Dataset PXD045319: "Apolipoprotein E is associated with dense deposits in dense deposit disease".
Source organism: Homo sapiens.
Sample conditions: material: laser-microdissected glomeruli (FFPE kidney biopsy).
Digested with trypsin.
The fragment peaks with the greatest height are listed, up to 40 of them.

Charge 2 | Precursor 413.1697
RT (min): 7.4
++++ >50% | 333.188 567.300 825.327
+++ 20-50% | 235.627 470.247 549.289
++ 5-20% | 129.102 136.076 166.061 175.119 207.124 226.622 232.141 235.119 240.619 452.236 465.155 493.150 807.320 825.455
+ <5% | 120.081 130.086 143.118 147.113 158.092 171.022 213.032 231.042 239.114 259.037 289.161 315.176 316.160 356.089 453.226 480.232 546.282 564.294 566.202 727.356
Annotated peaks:
- y5, 567.300
- prec, 825.327
- y3, 333.188
- y4, 470.247
- y4++, 235.627
- y5-H2O, 549.289
- int(PH), 235.119
- y2, 232.141
- a4, 465.155
- y1, 175.119
- y4-H2O++, 226.622
- int(PH-CO), 207.124
- b4, 493.150
- y4-H2O, 452.236
- y3-H2O, 315.176
- y1-NH3, 158.092
- b2, 259.037
- a2, 231.042
- b3, 356.089
- y3-NH3, 316.160
- int(HT), 239.114
Peptide matches:
#1 C[Pyro-carbamidomethyl]DPHTGR | moderate, 75%
Precursor neutral mass: 824.325 Da